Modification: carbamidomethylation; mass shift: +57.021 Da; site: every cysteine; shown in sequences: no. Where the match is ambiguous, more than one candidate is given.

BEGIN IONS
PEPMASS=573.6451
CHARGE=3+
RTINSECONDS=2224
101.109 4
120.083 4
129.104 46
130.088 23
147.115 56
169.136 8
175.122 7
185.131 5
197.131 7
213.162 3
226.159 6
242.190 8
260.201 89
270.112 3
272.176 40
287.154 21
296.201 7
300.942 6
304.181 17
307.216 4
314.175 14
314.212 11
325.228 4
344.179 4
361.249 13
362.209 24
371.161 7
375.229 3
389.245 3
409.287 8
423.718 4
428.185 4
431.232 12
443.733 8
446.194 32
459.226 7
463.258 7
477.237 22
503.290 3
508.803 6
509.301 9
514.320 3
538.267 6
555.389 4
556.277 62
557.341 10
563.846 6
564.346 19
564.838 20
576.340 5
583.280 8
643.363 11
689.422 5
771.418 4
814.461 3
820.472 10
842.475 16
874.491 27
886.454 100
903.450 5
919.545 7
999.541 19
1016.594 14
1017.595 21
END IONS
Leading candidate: TKIVCTIGPASESVEK
Assignment confidence: weak
Neutral mass: 1717.913 Da
Peak labels: y1-NH3 at 130.088, y1 at 147.115, b3-H2O at 325.228, y3 at 375.229, y8^2 at 423.718, y9 at 903.450

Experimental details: Sample conditions: material: bacterial cells; medium: meat simulation medium; time: exponential growth phase. Proteins were digested with trypsin. Acquisition: HCD on Q Exactive HF-X.